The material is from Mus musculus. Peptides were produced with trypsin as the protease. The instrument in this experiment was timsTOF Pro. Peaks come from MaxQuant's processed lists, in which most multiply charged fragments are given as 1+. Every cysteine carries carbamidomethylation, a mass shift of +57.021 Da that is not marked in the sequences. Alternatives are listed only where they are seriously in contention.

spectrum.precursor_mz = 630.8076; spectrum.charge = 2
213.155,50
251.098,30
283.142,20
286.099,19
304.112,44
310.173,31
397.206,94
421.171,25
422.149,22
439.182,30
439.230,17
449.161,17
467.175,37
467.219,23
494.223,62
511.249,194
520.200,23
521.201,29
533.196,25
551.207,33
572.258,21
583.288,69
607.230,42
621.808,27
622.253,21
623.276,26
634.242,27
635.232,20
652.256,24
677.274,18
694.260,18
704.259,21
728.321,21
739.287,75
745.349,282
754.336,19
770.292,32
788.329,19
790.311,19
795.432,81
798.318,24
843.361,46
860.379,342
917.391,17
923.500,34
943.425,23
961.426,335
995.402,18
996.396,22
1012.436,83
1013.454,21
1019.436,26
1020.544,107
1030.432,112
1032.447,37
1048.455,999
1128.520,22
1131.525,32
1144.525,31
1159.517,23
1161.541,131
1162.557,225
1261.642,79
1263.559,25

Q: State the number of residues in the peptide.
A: It has 11 residues.

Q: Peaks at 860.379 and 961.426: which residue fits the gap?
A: The gap equals 101.047 and corresponds to threonine (T), which has a residue mass of 101.048.

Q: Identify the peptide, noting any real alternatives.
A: VLSTDYANSYK
Est. probability: 0.99

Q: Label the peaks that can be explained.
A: 310.173 (y2) | 397.206 (y3) | 511.249 (y4) | 745.349 (y6) | 860.379 (y7) | 961.426 (y8) | 1048.455 (y9) | 1161.541 (y10) | 494.223 (y4-NH3) | 728.321 (y6-NH3) | 843.361 (y7-NH3) | 943.425 (y8-H2O) | 1030.432 (y9-H2O) | 1144.525 (y10-NH3) | 621.808 (p-H2O 2+) | 304.112 (internal STD) | 467.175 (internal STDY)

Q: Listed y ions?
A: y2, y3, y4, y6, y7, y8, y9 and y10.

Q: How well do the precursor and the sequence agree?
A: The calculated m/z equals 630.8090; accordingly, the error equals -2.2 ppm.